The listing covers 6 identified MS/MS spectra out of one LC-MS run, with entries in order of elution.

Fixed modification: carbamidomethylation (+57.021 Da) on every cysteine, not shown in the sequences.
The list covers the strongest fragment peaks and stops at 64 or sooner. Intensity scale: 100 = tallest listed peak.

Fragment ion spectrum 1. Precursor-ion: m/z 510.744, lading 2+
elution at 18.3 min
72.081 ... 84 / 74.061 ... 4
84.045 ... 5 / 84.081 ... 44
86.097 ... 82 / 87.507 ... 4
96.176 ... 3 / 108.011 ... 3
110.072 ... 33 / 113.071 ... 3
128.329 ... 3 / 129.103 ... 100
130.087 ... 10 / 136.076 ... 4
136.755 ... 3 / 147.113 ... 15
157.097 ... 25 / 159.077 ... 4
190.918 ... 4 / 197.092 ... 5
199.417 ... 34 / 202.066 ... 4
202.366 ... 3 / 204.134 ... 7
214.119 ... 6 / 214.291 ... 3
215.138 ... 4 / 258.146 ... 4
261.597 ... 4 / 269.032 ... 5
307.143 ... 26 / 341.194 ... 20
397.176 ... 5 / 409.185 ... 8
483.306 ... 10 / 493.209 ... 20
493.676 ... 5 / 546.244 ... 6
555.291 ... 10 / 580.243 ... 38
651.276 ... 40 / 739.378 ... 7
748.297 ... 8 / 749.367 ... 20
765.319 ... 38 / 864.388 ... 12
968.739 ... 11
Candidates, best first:
- GVVNASGECK - 0.99
Fragment assignments:
ion	m/z
a2+	129.103
V immonium	72.081
K-NH3 immonium	84.081
y6+	651.276
y5+	580.243
y7+	765.319
y2+	307.143
b2+	157.097
y4+	493.209
y1+	147.113
y8+	864.388
y1-NH3+	130.087
y7-NH3+	748.297
internal-VN	214.119
E-H2O immonium	84.045
internal-AS	159.077

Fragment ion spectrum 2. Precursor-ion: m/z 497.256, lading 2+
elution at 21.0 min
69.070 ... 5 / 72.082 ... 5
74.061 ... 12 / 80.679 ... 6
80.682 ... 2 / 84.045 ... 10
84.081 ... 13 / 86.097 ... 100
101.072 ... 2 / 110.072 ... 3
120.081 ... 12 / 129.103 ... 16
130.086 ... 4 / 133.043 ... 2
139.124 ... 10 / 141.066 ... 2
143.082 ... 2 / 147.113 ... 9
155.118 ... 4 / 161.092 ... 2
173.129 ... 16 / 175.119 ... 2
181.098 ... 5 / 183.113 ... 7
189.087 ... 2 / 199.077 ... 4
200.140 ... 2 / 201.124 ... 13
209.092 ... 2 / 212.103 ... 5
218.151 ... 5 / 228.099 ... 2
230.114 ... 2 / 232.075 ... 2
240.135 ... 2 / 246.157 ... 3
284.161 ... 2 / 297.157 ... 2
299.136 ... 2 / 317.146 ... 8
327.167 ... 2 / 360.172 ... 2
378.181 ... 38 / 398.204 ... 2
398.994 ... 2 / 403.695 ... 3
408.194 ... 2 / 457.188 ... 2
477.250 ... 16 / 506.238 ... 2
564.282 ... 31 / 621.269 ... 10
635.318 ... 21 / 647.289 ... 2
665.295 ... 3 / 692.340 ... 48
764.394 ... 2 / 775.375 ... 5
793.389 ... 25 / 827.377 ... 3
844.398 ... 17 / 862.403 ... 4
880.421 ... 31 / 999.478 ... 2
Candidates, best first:
- ISTGASVCAK - 0.99
Fragment assignments:
ion	m/z
L/I immonium	86.097
y7+	692.340
y3+	378.181
y5+	564.282
y9+	880.421
y8+	793.389
y6+	635.318
y1-H2O+	129.103
a2+	173.129
y4+	477.250
K-NH3 immonium	84.081
b2+	201.124
T immonium	74.061
y1+	147.113
internal-STGA	317.146
b2-H2O+	183.113
y2+	218.151
V immonium	72.082
y8-H2O+	775.375
internal-TGA-H2O	212.103
y9-H2O+	862.403
y1-NH3+	130.086
y3-H2O+	360.172
C(cam) immonium	133.043
b3-H2O+	284.161
y2-H2O+	200.140
internal-CA	232.075
internal-ST	189.087
internal-TGA	230.114
internal-ST-CO	161.092

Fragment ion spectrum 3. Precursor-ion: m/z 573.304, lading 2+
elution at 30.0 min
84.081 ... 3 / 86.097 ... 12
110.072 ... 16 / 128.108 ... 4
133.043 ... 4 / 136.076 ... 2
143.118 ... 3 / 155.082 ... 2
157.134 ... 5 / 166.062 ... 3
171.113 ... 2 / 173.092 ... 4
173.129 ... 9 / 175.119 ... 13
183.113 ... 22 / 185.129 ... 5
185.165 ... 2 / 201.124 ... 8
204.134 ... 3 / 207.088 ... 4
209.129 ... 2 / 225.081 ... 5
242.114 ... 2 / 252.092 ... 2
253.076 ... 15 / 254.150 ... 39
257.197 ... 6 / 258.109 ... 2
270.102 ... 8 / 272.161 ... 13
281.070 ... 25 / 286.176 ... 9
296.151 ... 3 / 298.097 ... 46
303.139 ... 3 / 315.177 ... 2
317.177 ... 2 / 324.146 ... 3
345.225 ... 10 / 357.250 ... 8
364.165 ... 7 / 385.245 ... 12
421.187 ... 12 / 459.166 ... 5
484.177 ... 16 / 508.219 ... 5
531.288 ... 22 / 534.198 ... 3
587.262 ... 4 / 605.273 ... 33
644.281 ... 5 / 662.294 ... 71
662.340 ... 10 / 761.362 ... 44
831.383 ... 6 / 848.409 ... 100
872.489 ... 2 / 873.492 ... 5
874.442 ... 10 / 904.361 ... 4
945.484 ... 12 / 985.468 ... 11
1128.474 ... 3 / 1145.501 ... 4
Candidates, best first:
- VTALVGPSGCGK - 0.99
Fragment assignments:
ion	m/z
y7+	662.294
y8+	761.362
b3-H2O+	254.150
y6+	605.273
b2-H2O+	183.113
b3+	272.161
y4+	421.187
L/I immonium	86.097
y10+	945.484
b4+	385.245
y9+	874.442
internal-TAL	286.176
a2+	173.129
a4+	357.250
b2+	201.124
y3+	364.165
y5+	508.219
internal-AL-CO	157.134
y7-H2O+	644.281
internal-AL	185.129
internal-PSGCG	459.166
internal-TA	173.092
C(cam) immonium	133.043
y6-H2O+	587.262
y6++	303.139
K-NH3 immonium	84.081
y2+	204.134
internal-GPS	242.114
internal-GP	155.082
Probable second peptide in the scan: CHWMGEAVR/2 at m/z 573.25, with y1+ 175.119, b2+ 298.097, y3+ 345.225, b3+ 484.177, y5+ 531.288, y7+ 848.409, y8+ 985.468

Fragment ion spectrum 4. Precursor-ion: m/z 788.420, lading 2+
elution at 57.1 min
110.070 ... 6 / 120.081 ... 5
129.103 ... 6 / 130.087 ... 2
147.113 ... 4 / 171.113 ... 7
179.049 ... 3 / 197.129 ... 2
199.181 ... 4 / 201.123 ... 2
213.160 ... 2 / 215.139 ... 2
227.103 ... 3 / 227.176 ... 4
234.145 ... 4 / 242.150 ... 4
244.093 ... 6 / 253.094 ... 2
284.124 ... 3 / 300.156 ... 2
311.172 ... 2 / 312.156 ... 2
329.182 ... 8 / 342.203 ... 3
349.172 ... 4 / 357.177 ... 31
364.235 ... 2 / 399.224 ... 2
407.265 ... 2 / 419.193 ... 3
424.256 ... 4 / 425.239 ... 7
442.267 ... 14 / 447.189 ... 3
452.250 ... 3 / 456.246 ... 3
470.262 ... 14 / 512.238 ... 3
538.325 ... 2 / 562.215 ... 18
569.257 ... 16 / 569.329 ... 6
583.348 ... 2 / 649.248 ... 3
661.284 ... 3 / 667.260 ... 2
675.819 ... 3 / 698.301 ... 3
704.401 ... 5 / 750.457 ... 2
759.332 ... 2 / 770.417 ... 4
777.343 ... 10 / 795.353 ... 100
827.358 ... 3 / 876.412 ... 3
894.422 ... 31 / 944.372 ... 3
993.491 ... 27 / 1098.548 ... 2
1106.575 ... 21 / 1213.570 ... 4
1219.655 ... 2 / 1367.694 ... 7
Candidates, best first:
- LGADIIVVPEGYDSK - 0.99
Fragment assignments:
ion	m/z
y7+	795.353
y8+	894.422
b4+	357.177
y9+	993.491
y10+	1106.575
internal-PEGYD	562.215
y5+	569.257
b5+	470.262
a5+	442.267
y7-H2O+	777.343
a4+	329.182
b2+	171.113
internal-VVPE	425.239
internal-GAD	244.093
y1-H2O+	129.103
y1+	147.113
internal-II	227.176
y3+	349.172
y2+	234.145
b3+	242.150
internal-II-CO	199.181
internal-DII	342.203
y6+	698.301
internal-PEGYDS	649.248
b5-H2O+	452.250
y8-H2O+	876.412
y4+	512.238
internal-PEGY	447.189
internal-PEG	284.124
internal-PE	227.103
y11+	1219.655
internal-VP	197.129
b6+	583.348
internal-ADI	300.156
internal-IV	213.160
y1-NH3+	130.087

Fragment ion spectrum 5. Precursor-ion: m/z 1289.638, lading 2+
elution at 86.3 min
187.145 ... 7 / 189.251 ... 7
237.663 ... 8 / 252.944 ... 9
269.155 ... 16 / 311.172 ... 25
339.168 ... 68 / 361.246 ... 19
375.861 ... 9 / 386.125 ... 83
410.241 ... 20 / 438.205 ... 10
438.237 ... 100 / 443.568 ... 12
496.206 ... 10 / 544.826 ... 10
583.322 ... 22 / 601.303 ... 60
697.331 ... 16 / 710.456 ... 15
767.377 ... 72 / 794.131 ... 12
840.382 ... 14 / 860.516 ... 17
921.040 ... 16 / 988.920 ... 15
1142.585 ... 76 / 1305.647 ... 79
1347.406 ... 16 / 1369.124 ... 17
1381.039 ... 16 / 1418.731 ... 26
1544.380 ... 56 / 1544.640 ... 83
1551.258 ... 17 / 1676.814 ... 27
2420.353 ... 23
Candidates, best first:
- [Gln->pyro-Glu]-QNIVYTTVEEIYPFDSLHELGK - 0.90
Fragment assignments:
ion	m/z
b4+	438.237
y11+	1305.647
y10+	1142.585
b3+	339.168
b5+	601.303
y14+	1676.814
y12+	1418.731
a3+	311.172
y5+	583.322
a4+	410.241
internal-PFDSLH	697.331

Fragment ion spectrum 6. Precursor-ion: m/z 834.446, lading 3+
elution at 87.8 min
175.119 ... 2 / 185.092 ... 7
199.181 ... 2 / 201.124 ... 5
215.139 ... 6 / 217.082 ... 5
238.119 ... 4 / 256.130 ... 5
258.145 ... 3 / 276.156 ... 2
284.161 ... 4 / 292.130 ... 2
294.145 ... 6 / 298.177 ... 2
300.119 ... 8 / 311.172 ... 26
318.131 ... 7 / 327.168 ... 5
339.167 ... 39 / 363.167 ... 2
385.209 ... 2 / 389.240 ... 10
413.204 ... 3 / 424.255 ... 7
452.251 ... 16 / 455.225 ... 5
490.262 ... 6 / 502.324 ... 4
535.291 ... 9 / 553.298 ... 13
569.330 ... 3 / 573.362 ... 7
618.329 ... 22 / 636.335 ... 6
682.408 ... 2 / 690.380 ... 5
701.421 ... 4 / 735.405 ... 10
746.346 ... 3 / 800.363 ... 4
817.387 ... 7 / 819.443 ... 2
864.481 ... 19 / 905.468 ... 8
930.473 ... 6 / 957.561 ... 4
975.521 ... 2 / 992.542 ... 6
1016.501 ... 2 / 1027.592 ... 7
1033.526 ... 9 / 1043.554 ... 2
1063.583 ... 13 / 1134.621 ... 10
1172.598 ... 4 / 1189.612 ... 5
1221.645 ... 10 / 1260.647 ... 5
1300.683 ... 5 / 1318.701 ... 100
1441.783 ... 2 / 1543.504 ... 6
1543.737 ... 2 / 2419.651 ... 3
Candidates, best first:
- [Gln->pyro-Glu]-QNILTTVTDTLPSAAQYQAILEK - 0.99
Fragment assignments:
ion	m/z
y12+	1318.701
b3+	339.167
a3+	311.172
y7+	864.481
b4+	452.251
b5+	553.298
y9+	1063.583
y10+	1134.621
b7-H2O+	735.405
y11+	1221.645
y3+	389.240
b5-H2O+	535.291
internal-TDT-H2O	300.119
internal-TDT	318.131
y5+	573.362
a4+	424.255
internal-PS	185.092
y8+	992.542
b6-H2O+	636.335
internal-LT	215.139
internal-PSAAQ	455.225
internal-TV	201.124
y12-H2O+	1300.683
internal-PSAA	327.168
internal-PSA	256.130
internal-TD	217.082
y6+	701.421
y4+	502.324
internal-PSA-H2O	238.119
y2-H2O+	258.145
internal-LPS	298.177
internal-AQY	363.167
y8-NH3+	975.521
internal-QY	292.130
y2+	276.156

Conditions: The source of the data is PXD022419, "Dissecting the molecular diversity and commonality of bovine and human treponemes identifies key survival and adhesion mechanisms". Sample conditions: organism: Treponema phagedenis; material: cell pellet. For digestion, trypsin was used. Analysis was carried out on Q Exactive.